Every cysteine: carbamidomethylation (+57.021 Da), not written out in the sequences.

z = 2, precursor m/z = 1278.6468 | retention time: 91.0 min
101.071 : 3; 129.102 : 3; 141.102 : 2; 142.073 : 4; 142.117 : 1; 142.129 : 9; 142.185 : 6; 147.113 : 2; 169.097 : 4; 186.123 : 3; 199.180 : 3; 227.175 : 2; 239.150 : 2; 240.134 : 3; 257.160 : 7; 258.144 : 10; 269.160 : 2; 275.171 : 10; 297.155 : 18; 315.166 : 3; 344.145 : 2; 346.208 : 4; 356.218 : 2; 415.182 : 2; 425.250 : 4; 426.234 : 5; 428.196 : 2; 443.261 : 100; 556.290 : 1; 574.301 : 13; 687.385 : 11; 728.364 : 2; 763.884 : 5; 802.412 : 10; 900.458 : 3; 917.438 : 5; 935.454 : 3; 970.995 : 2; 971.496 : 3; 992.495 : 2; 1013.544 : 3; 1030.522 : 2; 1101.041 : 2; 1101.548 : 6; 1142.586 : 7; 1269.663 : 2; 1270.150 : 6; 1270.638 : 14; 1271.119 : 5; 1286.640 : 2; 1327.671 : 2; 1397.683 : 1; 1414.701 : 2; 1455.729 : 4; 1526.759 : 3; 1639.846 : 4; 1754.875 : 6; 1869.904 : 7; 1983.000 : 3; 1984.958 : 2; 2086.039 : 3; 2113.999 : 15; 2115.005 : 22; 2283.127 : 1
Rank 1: LIEMEQRLEQGQAIDDLMPAQK
Posterior probability: 99%
Also possible: -
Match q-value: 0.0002
Source protein: Creatine kinase B-type (CKB, P12277)
Position in protein: 360-381
Neutral mass: 2555.279 Da
Order not fixed by the main ion series: M4-E5, Q6-R7
Explained peaks:
y(1)+ 147.113
y(2)+ 275.171
y(3)+ 346.208
y(4)+ 443.261
y(5)+ 574.301
y(6)+ 687.385
y(7)+ 802.412
y(8)+ 917.438
y(9)+ 1030.522
y(12)+ 1286.640
y(13)+ 1414.701
y(17)++ 970.995
y(19)++ 1101.041
b(2)+ 227.175
b(3)+ 356.218
b(7)+ 900.458
b(8)+ 1013.544
b(9)+ 1142.586
b(10)+ 1270.638
b(11)+ 1327.671
b(12)+ 1455.729
b(12)++ 728.364
b(13)+ 1526.759
b(13)++ 763.884
b(14)+ 1639.846
b(15)+ 1754.875
b(16)+ 1869.904
b(16)++ 935.454
b(17)+ 1983.000
y(1)-H2O+ 129.102
y(2)-H2O+ 257.160
y(2)-NH3+ 258.144
y(4)-H2O+ 425.250
y(4)-NH3+ 426.234
y(13)-NH3+ 1397.683
a(2)+ 199.180
internal PA-CO 141.102
internal PA 169.097
internal PAQ 297.155
internal IDD 344.145
internal AIDD 415.182
internal MPAQ 428.196
immonium Q 101.071
y(17)++ 13C 971.496

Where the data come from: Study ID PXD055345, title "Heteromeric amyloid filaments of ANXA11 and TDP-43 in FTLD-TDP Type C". Origin (species): Homo sapiens. The sample: material: prefrontal cortex, sarkosyl-insoluble filament extract; clinical group: FTLD-TDP type C; extract: sarkosyl-insoluble, chymotrypsin digest; fraction: 3. Protease: chymotrypsin. Tandem mass spectra were obtained on Q Exactive Plus by means of HCD fragmentation.